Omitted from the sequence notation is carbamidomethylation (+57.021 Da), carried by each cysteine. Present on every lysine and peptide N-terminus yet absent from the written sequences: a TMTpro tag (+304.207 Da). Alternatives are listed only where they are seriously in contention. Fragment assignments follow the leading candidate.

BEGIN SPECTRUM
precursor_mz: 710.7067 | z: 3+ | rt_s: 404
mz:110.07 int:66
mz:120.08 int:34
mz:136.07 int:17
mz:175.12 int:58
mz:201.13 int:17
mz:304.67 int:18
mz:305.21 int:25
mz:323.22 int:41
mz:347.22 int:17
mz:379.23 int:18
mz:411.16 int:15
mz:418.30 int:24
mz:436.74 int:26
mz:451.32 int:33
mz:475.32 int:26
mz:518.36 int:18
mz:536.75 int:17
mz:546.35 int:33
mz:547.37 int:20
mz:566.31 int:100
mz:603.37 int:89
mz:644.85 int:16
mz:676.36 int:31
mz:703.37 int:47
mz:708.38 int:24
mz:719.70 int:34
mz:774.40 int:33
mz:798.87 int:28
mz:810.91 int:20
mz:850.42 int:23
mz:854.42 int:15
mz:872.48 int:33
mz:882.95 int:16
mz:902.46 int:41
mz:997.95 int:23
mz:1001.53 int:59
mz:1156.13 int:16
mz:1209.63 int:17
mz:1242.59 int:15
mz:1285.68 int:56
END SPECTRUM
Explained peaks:
110.07 → immonium H
120.08 → immonium F
175.12 → y1
305.21 → cleaved tag
418.30 → b1
475.32 → b2
518.36 → a3
546.35 → b3
566.31 → y4
603.37 → b4
703.37 → y5
774.40 → y6
872.48 → b7
902.46 → y7
1001.53 → y8
Assignment: LGAGPGDAGEVQAHPFFR (confidence 0.99)
Molecular formula: C90[13C]7H145N25[15N]2O27; Calculated mass: 2129.0979 Da; Mass error: +0.2 ppm; Share of listed intensity explained: 55%; Backbone bonds with an ion: 11 of 17; Observed mass: 2129.098 Da; Order not fixed by the main ion series: P5-D7, A8-E10, P15-F17

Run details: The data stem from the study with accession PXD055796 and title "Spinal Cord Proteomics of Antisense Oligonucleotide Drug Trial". This sample is of Homo sapiens origin. Proteolytic enzyme: trypsin. Setup: Orbitrap Astral, HCD.